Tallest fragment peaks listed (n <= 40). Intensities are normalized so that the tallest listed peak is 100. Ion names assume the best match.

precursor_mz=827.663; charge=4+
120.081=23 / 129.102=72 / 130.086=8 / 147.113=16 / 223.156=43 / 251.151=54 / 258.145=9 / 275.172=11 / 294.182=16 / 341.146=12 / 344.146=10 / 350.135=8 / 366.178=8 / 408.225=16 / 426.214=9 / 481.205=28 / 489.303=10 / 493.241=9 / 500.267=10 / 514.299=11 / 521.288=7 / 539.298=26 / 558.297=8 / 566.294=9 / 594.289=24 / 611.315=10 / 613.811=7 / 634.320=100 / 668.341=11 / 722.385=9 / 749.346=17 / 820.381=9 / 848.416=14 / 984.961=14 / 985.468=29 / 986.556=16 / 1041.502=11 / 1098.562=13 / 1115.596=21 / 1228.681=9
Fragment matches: y1 147.113; y2 294.182; y3 408.225; y5 634.320; y6 749.346; y7 848.416; y8 985.468; y8^2 493.241; b2 251.151; b3 366.178; b4 481.205; b5 594.289; b6 722.385; b10 1098.562; b11^2 613.811; y1-H2O 129.102; y1-NH3 130.086; a2 223.156; a5 566.294; internal PEN 341.146; internal LDD 344.146; F immonium 120.081
Putative peptide: HLDDLKGTFAQLSELHC(cam)DKLHVDPENFK with an M+1 precursor - fairly confident
Chemical formula: C146H224N40O46S
Share of listed intensity explained: 72%
Cleavages seen: 14 of 27

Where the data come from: Sample organism: Homo sapiens. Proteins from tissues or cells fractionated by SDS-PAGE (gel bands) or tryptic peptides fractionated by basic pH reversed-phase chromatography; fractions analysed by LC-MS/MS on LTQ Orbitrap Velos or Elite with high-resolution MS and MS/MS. Sample conditions: clinical group: histologically normal; time: fetal; material: heart; extract: basic reversed-phase peptide fractionation; method: basic reversed-phase fractionation, LTQ Orbitrap Elite; fraction: 14. Digestion: trypsin. Fragmentation method: HCD.